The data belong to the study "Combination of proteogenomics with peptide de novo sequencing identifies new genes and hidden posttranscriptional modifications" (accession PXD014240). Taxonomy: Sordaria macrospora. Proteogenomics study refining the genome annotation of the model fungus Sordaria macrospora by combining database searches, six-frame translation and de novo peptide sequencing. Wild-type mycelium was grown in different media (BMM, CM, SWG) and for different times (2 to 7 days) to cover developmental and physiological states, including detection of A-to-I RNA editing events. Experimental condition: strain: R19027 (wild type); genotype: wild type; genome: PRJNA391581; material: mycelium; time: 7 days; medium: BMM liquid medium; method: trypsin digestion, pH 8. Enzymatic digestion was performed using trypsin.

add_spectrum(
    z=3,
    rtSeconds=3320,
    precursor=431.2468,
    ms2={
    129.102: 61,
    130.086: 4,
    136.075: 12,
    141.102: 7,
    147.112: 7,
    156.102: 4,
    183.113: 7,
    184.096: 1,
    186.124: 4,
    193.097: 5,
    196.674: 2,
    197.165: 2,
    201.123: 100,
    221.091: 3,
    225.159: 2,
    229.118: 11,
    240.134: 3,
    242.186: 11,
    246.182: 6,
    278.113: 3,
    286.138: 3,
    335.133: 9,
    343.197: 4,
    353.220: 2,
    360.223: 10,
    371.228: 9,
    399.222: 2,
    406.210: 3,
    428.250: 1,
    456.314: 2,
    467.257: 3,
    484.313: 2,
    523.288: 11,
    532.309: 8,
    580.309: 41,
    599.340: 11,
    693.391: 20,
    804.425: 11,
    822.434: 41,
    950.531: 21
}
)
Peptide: DLLKELGYNVK
Conf.: secure, 99%
Mods: none | Calculated mass: 1290.7184 Da | Precursor error: +0.2 ppm | Explained intensity: 91% | Cleavages seen: 9 of 10 | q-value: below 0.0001 | Protein match: Acyl-protein thioesterase 1 (SMACR_05471, A0A8S8ZH91) | Protein positions: 195-205
Marked peaks:
ion	m/z
y1	147.112
y2	246.182
y3	360.223
y4	523.288
y5	580.309
y6	693.391
y7	822.434
y8	950.531
y9²⁺	532.309
b2	229.118
b5	599.340
y1-H2O	129.102
y1-NH3	130.086
y3-NH3	343.197
y7-H2O	804.425
y8-NH3²⁺	467.257
a2	201.123
internal-GY-CO	193.097
internal-GY	221.091
internal-LK	242.186
internal-YN	278.113
internal-GYN	335.133
internal-LKE-H2O	353.220
internal-LKE	371.228
internal-KELG	428.250
internal-LLKE	484.313
immonium Y	136.075